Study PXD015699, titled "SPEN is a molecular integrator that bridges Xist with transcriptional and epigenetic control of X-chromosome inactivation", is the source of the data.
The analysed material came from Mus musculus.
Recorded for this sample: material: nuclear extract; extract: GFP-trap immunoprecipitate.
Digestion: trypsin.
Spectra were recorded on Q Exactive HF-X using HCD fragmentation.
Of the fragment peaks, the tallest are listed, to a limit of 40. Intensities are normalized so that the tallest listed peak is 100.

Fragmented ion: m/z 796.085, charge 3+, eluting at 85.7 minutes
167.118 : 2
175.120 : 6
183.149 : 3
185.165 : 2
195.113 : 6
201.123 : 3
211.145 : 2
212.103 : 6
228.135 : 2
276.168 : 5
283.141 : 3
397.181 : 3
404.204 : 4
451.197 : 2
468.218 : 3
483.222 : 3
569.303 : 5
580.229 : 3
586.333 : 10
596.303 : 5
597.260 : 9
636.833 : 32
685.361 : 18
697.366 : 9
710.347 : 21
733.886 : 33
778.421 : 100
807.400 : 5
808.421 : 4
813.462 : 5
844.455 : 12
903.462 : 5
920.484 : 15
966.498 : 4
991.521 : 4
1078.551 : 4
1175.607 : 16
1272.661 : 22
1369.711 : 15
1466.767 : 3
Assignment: NPNAAELPLPPPPSFPTIGAETR
How sure: very high
Other possibilities: nothing close
Molecular formula: C108H168N28O33 | Intensity explained: 64% | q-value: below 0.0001 | Source protein: Histone-lysine N-methyltransferase SETD5 (Setd5, Q5XJV7) | Position in protein: 417-439 | Stretches of unproven order: N1-P2, N3-A4, P16-E21
Peak labels:
ion	m/z
internal PP-CO	167.12
y1	175.12
internal LP-CO	183.15
internal PP	195.11
internal LP	211.15
b2	212.10
y2	276.17
internal PNA	283.14
b4	397.18
b5-NH3	451.20
b5	468.22
internal PNAAE	483.22
internal PNAAEL	596.30
b6	597.26
y12^2+	636.83
y13^2+	685.36
b7	710.35
y14^2+	733.89
b8	807.40
y8	844.46
b9-NH3	903.46
b9	920.48
y9	991.52
y10	1078.55
y11	1175.61
y12	1272.66
y13	1369.71
y14	1466.77